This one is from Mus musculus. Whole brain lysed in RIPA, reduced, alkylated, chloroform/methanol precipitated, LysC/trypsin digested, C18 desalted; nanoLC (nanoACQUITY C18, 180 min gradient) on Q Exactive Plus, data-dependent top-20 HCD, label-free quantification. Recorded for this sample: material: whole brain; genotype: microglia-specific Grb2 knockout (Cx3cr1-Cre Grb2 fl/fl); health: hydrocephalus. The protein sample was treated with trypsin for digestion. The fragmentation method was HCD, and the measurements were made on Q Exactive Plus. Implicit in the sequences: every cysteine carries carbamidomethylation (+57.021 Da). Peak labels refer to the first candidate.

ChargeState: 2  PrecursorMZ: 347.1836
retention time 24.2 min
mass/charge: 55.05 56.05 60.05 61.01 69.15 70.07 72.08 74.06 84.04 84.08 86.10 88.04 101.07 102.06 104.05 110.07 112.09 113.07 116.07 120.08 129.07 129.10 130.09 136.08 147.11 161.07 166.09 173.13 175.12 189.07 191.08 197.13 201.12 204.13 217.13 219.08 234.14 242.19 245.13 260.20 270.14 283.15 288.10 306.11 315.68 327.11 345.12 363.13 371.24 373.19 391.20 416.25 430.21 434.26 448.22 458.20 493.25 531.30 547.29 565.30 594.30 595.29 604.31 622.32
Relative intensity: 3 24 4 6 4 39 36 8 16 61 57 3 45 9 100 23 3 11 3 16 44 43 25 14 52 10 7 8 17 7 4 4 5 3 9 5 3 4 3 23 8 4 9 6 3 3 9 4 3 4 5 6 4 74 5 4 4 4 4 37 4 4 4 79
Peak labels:
| m/z | ion |
|---|---|
| 60.05 | S immonium |
| 84.08 | K-NH3 immonium |
| 86.10 | L/I immonium |
| 101.07 | a2 |
| 104.05 | M immonium |
| 129.07 | b2 |
| 129.10 | y1-H2O |
| 130.09 | y1-NH3 |
| 147.11 | y1 |
| 161.07 | int. GM-CO |
| 173.13 | int. SL-CO |
| 189.07 | int. GM |
| 191.08 | int. MS-CO |
| 201.12 | int. SL |
| 219.08 | int. MS |
| 242.19 | y2-H2O |
| 260.20 | y2 |
| 283.15 | y5²⁺ |
| 288.10 | int. MSS-H2O |
| 306.11 | int. MSS |
| 363.13 | int. GMSS |
| 416.25 | y4-H2O |
| 434.26 | y4 |
| 547.29 | y5-H2O |
| 565.30 | y5 |
| 604.31 | y6-H2O |
| 622.32 | y6 |
Ranked matches:
* AGMSSLK	98%
Modified residues: none; Chemical formula: C28H52N8O10S; Theoretical neutral mass: 692.3527 Da; Error: -0.1 ppm; Share of listed intensity explained: 69%; Bond coverage: 5 of 6; Protein match: T-complex protein 1 subunit zeta (Cct6a, P80317); Location: 524-530; Species: Mus musculus; Order not shown by the fragments: none